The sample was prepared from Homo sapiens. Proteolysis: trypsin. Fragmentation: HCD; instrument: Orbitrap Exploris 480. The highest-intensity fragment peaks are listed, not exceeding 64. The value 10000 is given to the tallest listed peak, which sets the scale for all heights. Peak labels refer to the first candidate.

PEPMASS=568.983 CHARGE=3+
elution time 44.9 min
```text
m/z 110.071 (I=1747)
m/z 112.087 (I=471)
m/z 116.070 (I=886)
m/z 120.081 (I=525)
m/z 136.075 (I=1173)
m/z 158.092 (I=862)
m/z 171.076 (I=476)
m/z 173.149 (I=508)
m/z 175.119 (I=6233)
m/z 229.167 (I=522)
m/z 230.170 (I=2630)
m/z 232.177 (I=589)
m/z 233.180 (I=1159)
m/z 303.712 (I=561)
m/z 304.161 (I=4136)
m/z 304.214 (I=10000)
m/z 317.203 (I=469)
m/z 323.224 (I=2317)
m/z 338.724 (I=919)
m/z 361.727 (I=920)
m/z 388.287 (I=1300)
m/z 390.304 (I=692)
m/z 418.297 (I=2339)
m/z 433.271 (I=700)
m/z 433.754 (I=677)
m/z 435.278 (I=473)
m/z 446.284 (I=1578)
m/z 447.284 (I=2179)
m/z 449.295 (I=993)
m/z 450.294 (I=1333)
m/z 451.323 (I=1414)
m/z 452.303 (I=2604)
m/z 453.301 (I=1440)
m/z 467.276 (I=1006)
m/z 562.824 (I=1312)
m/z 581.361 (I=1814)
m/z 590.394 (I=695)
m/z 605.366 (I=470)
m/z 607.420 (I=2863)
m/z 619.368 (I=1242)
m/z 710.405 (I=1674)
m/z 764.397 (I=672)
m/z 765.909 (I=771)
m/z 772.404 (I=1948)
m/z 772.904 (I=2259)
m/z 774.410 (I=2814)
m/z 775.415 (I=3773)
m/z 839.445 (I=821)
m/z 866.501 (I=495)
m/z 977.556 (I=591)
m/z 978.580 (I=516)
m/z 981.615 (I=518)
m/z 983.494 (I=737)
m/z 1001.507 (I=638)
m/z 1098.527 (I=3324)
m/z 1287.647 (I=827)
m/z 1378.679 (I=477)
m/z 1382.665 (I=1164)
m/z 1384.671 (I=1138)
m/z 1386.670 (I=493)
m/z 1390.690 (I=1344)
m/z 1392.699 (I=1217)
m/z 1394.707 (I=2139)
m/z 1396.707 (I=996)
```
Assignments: Imm-R-NH3 (112.09), Imm-Y (136.08), y(1)-NH3 (158.09), y(1) (175.12), y(2) 2+ (304.21), y(3) 2+ (361.73), a(1) (390.30), b(1) (418.30), y(5) 2+ (433.75), b(2) (581.36), y(2)-NH3 (590.39), y(2) (607.42), b(3) (710.41), b(4) (839.45), y(5) (866.50), b(6) (983.49), b(7) (1098.53), y(8) (1287.65)
Candidate peptides:
1. [TMTpro]-LYEEGSN[Deamidated]K[TMTpro]R, probability 0.99
Theoretical neutral mass: 1703.9339 Da
Matched intensity: 38%
Backbone bonds with an ion: 7 of 8
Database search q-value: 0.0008
Source protein: Proteasome subunit alpha type-3 (PSMA3, P25788)
Location: 58-66
Observed mass: 1703.927 Da
Residues the ladder does not order: G5-S6